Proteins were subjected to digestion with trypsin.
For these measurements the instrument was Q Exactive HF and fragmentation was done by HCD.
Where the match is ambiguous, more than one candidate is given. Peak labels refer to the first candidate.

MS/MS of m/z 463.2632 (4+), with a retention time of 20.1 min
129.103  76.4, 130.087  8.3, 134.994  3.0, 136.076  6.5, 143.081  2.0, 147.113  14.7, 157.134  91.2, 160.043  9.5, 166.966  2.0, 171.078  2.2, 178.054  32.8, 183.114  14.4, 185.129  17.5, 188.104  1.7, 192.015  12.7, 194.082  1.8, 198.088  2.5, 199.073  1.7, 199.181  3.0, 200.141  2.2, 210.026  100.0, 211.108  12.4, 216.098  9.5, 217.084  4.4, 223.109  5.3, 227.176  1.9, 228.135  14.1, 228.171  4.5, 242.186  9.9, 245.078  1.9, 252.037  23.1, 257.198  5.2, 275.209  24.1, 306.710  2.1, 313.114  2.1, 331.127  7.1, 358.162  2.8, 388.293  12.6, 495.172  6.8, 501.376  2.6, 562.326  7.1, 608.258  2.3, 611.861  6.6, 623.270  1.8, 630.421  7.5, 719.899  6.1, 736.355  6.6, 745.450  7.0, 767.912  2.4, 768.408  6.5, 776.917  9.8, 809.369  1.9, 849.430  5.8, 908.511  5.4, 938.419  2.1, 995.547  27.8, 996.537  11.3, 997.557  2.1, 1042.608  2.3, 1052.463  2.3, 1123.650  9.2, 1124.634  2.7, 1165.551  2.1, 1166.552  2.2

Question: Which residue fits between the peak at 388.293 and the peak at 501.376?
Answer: Observed 113.083, residue mass 113.084, matched to leucine or isoleucine (L/I).

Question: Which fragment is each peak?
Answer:
129.103 y1-H2O
130.087 y1-NH3
136.076 Imm-Y
147.113 y1
157.134 a2
185.129 b2
257.198 y2-H2O
275.209 y2
306.710 y5-H2O(2+)
313.114 internal-NTD-H2O
331.127 internal-NTD
358.162 internal-DEI
388.293 y3
495.172 internal-SYDE
501.376 y4
562.326 y9(2+)
611.861 y10(2+)
630.421 y5
719.899 y12(2+)
745.450 y6
767.912 y13-H2O(2+)
768.408 y13-NH3(2+)
776.917 y13(2+)
908.511 y7
995.547 y8
1123.650 y9

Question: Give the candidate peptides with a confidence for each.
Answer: AILNTDVKSYDEIIKK (0.99)

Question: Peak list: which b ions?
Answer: b2.

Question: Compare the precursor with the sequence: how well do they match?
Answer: theoretical_mz=463.2622; error=+2.2 ppm.